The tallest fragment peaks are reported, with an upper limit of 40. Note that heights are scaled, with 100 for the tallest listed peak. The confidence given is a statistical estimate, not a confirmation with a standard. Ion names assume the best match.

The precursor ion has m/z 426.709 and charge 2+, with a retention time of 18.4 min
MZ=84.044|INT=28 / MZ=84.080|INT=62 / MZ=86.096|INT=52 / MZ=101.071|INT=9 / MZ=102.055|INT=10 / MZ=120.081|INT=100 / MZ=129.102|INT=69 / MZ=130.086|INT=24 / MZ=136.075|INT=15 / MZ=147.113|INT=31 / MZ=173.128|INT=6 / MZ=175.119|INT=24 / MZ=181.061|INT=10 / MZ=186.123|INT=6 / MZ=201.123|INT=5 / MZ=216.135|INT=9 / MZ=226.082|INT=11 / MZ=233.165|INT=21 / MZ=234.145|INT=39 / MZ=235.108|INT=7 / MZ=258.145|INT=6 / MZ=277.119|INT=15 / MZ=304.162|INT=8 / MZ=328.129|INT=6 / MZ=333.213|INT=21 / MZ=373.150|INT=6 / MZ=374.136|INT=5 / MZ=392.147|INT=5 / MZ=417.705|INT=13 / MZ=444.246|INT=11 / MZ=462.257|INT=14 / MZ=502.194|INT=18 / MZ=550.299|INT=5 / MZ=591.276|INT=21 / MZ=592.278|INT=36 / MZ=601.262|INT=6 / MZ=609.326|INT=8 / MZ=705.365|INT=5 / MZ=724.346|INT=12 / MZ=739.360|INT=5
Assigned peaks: imm(E-H2O) = 84.044 | imm(K-NH3) = 84.080 | a1 = 101.071 | imm(E) = 102.055 | imm(F) = 120.081 | y1-H2O = 129.102 | y1-NH3 = 130.086 | y1 = 147.113 | y2-H2O = 216.135 | b2-H2O = 226.082 | y2 = 234.145 | int(FE) = 277.119 | y3 = 333.213 | b3-H2O = 373.150 | b3-NH3 = 374.136 | int(DFE) = 392.147 | precursor-H2O²⁺ = 417.705 | y4-H2O = 444.246 | y4 = 462.257 | b4-H2O = 502.194 | b5-H2O = 601.262 | y5 = 609.326 | y6 = 724.346
Top candidate: QDFEVSK (99%)
Elemental formula: C37H57N9O14 | Theoretical neutral mass: 851.4025 Da | Intensity explained: 69% | Backbone bonds with an ion: 6 of 6 | Protein match: CRAL-TRIO domain-containing protein (KIW84_041872, A0A9D4X9S3) | Observed mass: 851.403 Da | Stretches of unproven order: none

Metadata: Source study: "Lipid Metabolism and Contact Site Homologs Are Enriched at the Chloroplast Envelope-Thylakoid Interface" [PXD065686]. Material from Lathyrus oleraceus was analysed. Conditions of this sample: material: chloroplast membrane fraction; extract: sucrose gradient membrane fraction, in-gel tryptic digest. The enzyme used for digestion was trypsin. Run on Orbitrap Eclipse.